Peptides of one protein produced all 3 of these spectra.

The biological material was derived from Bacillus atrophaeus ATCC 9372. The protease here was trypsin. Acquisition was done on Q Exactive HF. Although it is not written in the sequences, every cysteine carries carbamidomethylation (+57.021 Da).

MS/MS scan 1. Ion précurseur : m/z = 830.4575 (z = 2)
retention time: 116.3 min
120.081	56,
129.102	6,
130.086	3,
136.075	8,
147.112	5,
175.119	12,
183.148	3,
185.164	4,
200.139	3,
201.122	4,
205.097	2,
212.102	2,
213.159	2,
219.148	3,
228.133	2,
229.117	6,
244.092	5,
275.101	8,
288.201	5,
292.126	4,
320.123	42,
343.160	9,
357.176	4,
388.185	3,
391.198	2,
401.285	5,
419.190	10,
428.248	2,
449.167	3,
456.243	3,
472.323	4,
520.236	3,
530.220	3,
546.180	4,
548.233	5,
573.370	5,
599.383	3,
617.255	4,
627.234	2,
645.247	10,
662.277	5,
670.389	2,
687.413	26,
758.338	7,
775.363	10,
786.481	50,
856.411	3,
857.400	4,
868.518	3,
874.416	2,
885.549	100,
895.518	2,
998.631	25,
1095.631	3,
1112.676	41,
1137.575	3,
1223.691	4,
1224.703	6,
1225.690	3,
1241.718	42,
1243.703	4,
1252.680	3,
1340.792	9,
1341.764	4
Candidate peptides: {"DGFVENIVVNTALIR": 0.99}
Peak assignments: 120.08: Imm-F | 175.12: y1 | 185.16: int IV-CO | 200.14: int NI-CO | 201.12: int VE-CO | 205.10: int GF | 213.16: int IV | 228.13: int NI | 229.12: int VE | 244.09: int EN | 288.20: y2 | 292.13: a3 | 320.12: b3 | 343.16: int VEN | 357.18: int ENI | 391.20: a4 | 401.29: y3 | 419.19: b4 | 456.24: int VENI | 472.32: y4 | 520.24: a5 | 530.22: b5-H2O | 548.23: b5 | 573.37: y5 | 645.25: b6-NH3 | 662.28: b6 | 670.39: y6-NH3 | 687.41: y6 | 758.34: b7-NH3 | 775.36: b7 | 786.48: y7 | 856.41: b8-H2O | 857.40: b8-NH3 | 868.52: y8-NH3 | 885.55: y8 | 998.63: y9 | 1112.68: y10 | 1241.72: y11 | 1340.79: y12

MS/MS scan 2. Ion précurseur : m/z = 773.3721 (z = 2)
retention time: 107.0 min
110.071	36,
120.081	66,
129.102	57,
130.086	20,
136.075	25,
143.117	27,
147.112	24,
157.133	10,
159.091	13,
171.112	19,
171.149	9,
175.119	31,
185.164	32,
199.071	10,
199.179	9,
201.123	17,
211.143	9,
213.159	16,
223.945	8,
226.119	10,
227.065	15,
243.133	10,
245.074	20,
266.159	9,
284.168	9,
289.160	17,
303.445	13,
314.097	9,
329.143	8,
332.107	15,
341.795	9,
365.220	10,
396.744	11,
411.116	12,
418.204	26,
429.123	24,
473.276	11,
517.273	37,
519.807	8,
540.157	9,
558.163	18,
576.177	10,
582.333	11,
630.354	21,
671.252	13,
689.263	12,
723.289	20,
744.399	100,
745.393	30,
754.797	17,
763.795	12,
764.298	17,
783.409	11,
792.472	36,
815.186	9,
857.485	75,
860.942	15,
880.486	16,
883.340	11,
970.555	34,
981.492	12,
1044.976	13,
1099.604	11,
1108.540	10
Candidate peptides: {"EDSDELINIVENR": 0.99}
Peak assignments: 175.12: y1 | 227.07: b2-H2O | 245.07: b2 | 289.16: y2 | 314.10: b3-H2O | 332.11: b3 | 418.20: y3 | 429.12: b4-H2O | 517.27: y4 | 558.16: b5-H2O | 576.18: b5 | 630.35: y5 | 671.25: b6-H2O | 689.26: b6 | 744.40: y6 | 857.49: y7 | 970.56: y8 | 1099.60: y9

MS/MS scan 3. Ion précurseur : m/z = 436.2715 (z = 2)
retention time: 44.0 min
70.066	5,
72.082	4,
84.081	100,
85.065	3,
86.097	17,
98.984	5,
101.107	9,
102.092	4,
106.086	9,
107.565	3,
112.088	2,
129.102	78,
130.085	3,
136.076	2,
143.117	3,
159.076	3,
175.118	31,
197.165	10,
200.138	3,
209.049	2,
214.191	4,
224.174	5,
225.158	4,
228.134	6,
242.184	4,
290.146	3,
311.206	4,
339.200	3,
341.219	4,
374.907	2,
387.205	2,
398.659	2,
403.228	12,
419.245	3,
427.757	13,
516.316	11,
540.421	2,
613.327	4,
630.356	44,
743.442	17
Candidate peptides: {"KLNILDR": 0.99}
Peak assignments: 84.08: Imm-K-NH3 | 86.10: Imm-L/I | 101.11: a1 | 112.09: Imm-R-NH3 | 175.12: y1 | 200.14: int LN-CO | 214.19: a2 | 224.17: b2-H2O | 225.16: b2-NH3 | 228.13: int LN | 242.18: b2 | 290.15: y2 | 339.20: b3-NH3 | 341.22: int LNI | 403.23: y3 | 427.76: precursor-NH3++ | 516.32: y4 | 613.33: y5-NH3 | 630.36: y5 | 743.44: y6

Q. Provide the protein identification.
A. Stage V sporulation protein AF (BATR1942_09970, A0ABM5LYJ0).

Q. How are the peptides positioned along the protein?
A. KLNILDR (38-44), EDSDELINIVENR (75-87), DGFVENIVVNTALIR (148-162).

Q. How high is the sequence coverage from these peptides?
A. 35 of its 493 residues (7%).